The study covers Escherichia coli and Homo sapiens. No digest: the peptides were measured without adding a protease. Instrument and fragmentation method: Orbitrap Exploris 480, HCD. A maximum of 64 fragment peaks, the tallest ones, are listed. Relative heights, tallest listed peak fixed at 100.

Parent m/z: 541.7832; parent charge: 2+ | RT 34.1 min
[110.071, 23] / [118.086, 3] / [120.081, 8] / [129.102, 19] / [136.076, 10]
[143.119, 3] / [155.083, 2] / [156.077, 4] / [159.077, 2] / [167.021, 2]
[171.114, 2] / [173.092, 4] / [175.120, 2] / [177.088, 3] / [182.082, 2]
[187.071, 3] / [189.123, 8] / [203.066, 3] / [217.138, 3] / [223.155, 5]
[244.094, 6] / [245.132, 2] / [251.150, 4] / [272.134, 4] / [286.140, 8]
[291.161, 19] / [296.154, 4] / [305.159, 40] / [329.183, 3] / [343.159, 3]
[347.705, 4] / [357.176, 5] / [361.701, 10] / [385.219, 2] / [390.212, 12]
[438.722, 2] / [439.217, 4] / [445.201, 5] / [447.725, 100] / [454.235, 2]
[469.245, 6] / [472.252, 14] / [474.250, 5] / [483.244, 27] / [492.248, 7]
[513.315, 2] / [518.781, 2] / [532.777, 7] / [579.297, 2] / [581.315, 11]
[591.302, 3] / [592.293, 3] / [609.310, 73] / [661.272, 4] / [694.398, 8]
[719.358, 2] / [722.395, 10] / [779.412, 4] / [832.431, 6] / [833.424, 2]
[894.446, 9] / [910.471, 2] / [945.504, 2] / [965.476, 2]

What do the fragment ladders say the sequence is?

Neutral mass 1081.552 Da (precursor m/z 541.7832, 2+).

b series (read from the N-terminus; start 1.007, a proton):
b2 272.134: +271.127 = a gap that could be D + R
b3 385.219: +113.085 = L/I
b4 472.252: +87.033 = S
b5 609.310: +137.058 = H
b6 722.395: +113.085 = L/I
b7 779.412: +57.017 = G
b8 894.446: +115.034 = D
b9 965.476: +71.030 = A
(MH+ - H2O) less the final b ion: 99.07 = V

Together the steps give (271.127 Da)LSHLGDAV, with each open stretch written as its mass. L is written for L/I.

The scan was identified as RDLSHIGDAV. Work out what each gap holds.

271.127 Da is RD, whose residues add up to 271.128.
Peptide mass: 1081.552 Da (calculated).

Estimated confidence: 99%
Explained peaks: 110.071: immonium H, 118.086: y1, 159.077: internal DA-CO, 171.114: y2-H2O, 187.071: internal DA, 189.123: y2, 223.155: internal HI-CO, 244.094: internal GDA, 251.150: internal HI, 272.134: b2, 286.140: y3-H2O, 296.154: b5-H2O²⁺, 305.159: b5²⁺, 343.159: y4-H2O, 357.176: internal IGDA, 361.701: b6²⁺, 385.219: b3, 390.212: b7²⁺, 438.722: b8-H2O²⁺, 439.217: b8-NH3²⁺, 447.725: b8²⁺, 472.252: b4, 483.244: b9²⁺, 532.777: p-H2O²⁺, 581.315: a5, 591.302: b5-H2O, 609.310: b5, 694.398: a6, 722.395: b6, 779.412: b7, 894.446: b8, 965.476: b9